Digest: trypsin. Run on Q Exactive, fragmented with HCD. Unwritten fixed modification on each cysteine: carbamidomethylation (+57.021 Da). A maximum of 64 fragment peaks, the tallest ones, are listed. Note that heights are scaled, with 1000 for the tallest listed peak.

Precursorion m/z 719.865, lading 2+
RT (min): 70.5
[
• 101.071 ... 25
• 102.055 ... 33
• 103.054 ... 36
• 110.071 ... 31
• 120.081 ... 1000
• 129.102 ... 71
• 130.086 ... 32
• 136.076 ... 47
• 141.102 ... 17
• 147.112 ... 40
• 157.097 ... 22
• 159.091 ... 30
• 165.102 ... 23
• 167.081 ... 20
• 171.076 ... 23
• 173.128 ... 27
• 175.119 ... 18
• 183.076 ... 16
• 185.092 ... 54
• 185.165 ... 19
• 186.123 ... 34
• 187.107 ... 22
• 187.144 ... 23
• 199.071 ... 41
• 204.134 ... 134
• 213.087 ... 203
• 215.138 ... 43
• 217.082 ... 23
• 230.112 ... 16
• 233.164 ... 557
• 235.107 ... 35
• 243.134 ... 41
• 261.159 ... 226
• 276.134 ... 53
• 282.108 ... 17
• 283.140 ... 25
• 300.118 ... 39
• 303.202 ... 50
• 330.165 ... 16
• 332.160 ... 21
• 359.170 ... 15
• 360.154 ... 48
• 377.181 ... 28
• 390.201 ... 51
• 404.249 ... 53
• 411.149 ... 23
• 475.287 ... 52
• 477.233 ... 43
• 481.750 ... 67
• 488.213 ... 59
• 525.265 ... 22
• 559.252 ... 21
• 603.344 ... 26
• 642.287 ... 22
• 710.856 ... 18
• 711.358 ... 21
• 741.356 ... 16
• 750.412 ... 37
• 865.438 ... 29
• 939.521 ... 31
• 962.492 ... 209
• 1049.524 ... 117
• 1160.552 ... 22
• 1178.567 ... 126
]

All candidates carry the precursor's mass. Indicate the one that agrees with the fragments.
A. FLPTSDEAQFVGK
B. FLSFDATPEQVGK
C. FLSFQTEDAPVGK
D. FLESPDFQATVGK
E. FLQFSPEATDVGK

D; FLESPDFQATVGK. b and y ions matched to peaks: 5 for A, 5 for B, 5 for C, 16 for D and 5 for E.

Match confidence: 99%
Fragment assignments: 101.071 [Imm-Q], 102.055 [Imm-E], 120.081 [Imm-F], 129.102 [y1-H2O], 130.086 [y1-NH3], 147.112 [y1], 157.097 [int. VG], 167.081 [int. SP-H2O], 185.092 [int. SP], 186.123 [y2-H2O], 187.107 [y2-NH3], 199.071 [int. ES-H2O], 204.134 [y2], 213.087 [int. PD], 215.138 [int. LE-CO], 217.082 [int. ES], 233.164 [a2], 243.134 [int. LE], 261.159 [b2], 276.134 [int. FQ], 282.108 [int. SPD-H2O], 300.118 [int. SPD], 303.202 [y3], 330.165 [int. LES], 360.154 [int. PDF], 390.201 [b3], 404.249 [y4], 475.287 [y5], 477.233 [b4], 481.750 [y9++], 488.213 [int. PDFQ], 525.265 [y10++], 559.252 [int. PDFQA], 603.344 [y6], 710.856 [p-H2O++], 711.358 [p-H2O++ isotope], 750.412 [y7], 865.438 [y8], 962.492 [y9], 1049.524 [y10], 1160.552 [y11-H2O], 1178.567 [y11]